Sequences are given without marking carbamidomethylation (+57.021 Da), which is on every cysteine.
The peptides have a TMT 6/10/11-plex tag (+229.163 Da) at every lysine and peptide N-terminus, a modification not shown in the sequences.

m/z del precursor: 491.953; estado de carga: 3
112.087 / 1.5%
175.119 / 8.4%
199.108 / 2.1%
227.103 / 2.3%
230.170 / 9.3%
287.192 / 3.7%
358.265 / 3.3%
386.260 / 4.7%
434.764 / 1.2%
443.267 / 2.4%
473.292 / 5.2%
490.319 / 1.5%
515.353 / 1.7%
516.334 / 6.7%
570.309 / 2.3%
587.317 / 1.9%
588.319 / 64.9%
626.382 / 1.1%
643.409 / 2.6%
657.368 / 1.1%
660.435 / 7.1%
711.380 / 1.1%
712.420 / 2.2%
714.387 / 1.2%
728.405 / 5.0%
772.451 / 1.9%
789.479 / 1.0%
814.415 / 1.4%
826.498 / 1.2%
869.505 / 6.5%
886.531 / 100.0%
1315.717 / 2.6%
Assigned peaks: {"112.087": "imm R-NH3", "175.119": "y(1)", "199.108": "internal PE-CO", "227.103": "internal PE", "230.170": "whole tag", "287.192": "b(1)", "358.265": "a(2)", "386.260": "b(2)", "434.764": "y(5)-H2O++", "473.292": "b(3)", "515.353": "y(2)-NH3", "570.309": "b(4)-H2O", "588.319": "b(4)", "643.409": "y(3)-NH3", "660.435": "y(3)", "712.420": "internal PEQK", "772.451": "y(4)-NH3", "789.479": "y(4)", "814.415": "b(6)", "869.505": "y(5)-NH3", "886.531": "y(5)"}
Candidates:
- GVSDPEQKR: 99%
Chemical formula: C57[13C]8H110N16[15N]2O20
Theoretical neutral mass: 1472.8353 Da
From protein: GMP synthase [glutamine-hydrolyzing] (guaA, P64296)
Location: 291-299

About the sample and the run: The sample was prepared from Staphylococcus aureus. Experimental condition: tmt mix: ticagrelor doses and temperatures (2D thermal proteome profiling). Digested with trypsin. Instrument | Q Exactive.